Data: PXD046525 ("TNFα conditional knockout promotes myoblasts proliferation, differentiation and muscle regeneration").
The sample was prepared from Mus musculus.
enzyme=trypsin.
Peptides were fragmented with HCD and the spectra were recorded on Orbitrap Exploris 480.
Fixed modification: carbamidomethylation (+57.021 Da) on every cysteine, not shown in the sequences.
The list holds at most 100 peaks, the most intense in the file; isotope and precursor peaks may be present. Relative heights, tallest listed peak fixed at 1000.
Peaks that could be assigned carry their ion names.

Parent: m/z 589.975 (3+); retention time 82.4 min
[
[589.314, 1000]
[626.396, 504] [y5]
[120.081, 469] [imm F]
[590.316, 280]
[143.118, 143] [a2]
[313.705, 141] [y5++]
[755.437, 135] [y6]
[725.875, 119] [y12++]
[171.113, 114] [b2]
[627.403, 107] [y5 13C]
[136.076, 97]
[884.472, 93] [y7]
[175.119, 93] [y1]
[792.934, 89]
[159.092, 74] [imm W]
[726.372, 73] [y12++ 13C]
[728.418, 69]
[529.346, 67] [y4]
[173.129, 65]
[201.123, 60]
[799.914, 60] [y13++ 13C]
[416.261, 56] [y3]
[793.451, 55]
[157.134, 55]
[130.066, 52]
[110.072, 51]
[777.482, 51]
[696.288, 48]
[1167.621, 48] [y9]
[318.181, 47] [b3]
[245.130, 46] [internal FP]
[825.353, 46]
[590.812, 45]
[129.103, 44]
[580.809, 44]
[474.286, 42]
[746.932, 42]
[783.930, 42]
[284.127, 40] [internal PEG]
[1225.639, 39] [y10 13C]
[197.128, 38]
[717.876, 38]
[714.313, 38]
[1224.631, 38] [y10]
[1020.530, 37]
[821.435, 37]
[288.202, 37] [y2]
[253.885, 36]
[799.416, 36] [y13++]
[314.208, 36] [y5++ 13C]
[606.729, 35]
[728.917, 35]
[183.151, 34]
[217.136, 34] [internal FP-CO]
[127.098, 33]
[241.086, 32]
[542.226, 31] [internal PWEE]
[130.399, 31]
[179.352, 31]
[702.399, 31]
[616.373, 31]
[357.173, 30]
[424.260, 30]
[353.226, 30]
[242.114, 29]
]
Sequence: AVFPEGPWEEPLQLR (confidence 99%)
Modifications: none | Formula: C83H122N20O23 | Cleavages seen: 11 of 14 | Taxon: Mus musculus | Precursor neutral mass: 1766.903 Da | Order taken from the database: A1-V2, P4-E5, P7-W8